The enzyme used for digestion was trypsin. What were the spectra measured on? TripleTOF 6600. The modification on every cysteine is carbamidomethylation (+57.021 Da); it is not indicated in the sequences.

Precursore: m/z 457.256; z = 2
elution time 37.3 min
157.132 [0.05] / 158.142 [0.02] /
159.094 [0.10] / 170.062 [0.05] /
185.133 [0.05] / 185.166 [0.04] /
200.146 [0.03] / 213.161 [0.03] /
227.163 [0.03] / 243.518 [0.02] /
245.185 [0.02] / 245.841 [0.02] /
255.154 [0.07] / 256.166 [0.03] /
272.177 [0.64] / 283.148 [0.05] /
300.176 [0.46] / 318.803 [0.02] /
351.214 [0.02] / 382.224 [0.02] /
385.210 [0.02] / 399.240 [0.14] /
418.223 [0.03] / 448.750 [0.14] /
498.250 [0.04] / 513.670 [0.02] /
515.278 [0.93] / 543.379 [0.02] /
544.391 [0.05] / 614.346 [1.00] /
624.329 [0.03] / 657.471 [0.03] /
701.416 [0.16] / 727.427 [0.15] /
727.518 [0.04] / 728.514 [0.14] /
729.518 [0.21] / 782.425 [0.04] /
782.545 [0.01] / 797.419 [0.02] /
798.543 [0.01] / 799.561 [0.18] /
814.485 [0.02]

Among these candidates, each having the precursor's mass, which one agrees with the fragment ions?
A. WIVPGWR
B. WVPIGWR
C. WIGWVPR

A.

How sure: 0.99
Identified fragments: 418.223 [y3], 515.278 [y4], 614.346 [y5], 727.427 [y6], 300.176 [b2], 399.240 [b3], 498.250 [y4-NH3], 272.177 [a2], 448.750 [p-NH3²⁺], 185.166 [int(IV-CO)], 213.161 [int(IV)], 159.094 [imm W]